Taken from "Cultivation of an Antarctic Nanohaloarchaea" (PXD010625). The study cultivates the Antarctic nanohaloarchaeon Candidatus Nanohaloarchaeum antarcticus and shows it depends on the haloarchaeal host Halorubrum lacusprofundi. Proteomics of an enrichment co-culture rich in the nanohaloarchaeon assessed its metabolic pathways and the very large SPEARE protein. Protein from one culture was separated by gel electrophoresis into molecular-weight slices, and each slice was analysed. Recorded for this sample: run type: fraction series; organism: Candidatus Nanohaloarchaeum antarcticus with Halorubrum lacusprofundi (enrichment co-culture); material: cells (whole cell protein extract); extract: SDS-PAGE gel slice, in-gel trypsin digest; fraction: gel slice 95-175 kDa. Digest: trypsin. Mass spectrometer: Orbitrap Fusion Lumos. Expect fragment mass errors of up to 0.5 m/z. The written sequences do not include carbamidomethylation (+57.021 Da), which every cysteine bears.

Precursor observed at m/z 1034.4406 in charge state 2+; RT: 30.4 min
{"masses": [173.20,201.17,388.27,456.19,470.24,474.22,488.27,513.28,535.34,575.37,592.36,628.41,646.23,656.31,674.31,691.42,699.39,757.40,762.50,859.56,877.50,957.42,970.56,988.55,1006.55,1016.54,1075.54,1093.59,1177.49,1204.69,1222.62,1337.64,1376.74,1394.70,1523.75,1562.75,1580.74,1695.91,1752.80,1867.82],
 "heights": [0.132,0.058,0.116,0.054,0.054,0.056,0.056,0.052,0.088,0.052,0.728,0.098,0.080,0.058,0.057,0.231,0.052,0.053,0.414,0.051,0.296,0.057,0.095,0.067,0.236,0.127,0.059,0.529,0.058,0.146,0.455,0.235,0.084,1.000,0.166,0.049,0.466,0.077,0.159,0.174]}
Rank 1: SIDGDGEGDESEDAVGFNVR
Chance of being right: 99%
Theoretical neutral mass: 2066.8665 Da
Intensity explained: 91%
Bonds covered: 16 of 19
Order not shown by the fragments: S1-I2, N18-R20
Labelled peaks:
173.20,a2
201.17,b2
388.27,y3
470.24,b5-H2O
488.27,b5
535.34,y4
575.37,y5-NH3
592.36,y5
646.23,a7
656.31,b7-H2O
674.31,b7
691.42,y6
762.50,y7
859.56,y8-H2O
877.50,y8
957.42,b10-H2O
988.55,y9-H2O
1006.55,y9
1075.54,y10-H2O
1093.59,y10
1204.69,y11-H2O
1222.62,y11
1337.64,y12
1376.74,y13-H2O
1394.70,y13
1523.75,y14
1562.75,y15-H2O
1580.74,y15
1695.91,y16
1752.80,y17
1867.82,y18